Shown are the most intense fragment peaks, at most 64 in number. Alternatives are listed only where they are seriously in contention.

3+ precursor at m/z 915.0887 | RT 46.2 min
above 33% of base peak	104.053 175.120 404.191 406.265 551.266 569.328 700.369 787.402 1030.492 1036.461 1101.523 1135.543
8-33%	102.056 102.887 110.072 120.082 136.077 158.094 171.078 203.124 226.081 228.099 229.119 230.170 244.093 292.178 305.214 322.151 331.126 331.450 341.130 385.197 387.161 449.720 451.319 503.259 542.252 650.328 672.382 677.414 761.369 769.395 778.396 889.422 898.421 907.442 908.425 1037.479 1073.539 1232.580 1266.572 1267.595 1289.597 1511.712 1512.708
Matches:
1) (+304.21)-TYMSENAMGSTMVEEQFVGGDR | confident
Error: +6.7 ppm; Matched intensity: 71%; Bonds covered: 17 of 21; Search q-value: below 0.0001; Protein match: GPI-anchor transamidase component GPAA1 (Gpaa1, Q9WTK3); Residues: 48-69; Observed mass: 2742.244 Da; Residues whose order the peaks leave open: E5-N6, S10-T11, G19-D21
Fragment ions: 700.369 b3, 175.120 y1, 1036.461 y9, 1101.523 b7, 569.328 b2, 1135.543 y10, 404.191 y4, 1030.492 b6, 787.402 b4, 406.265 b1, 104.053 M immonium, 778.396 y7, 769.395 b4-18, 907.442 y8, 1266.572 y11, 650.328 y6, 503.259 y5, 672.382 a3, 387.161 y4-17, 102.056 E immonium, 331.126 int SEN, 158.094 y1-17, 136.077 Y immonium, 1232.580 b8, 1289.597 b9, 120.082 F immonium, 305.214 cleaved tag, 898.421 b5-18, 761.369 y7-17, 889.422 y8-18, 226.081 int EN-18, 229.119 int VE, 244.093 int EN

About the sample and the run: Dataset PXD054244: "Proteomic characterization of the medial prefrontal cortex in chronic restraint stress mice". The origin of the sample is Mus musculus. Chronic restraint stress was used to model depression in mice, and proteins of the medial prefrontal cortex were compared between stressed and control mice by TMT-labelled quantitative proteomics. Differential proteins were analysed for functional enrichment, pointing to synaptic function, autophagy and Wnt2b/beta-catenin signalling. Proteolysis: trypsin. The mass spectrometer used for acquisition was Orbitrap Fusion Lumos.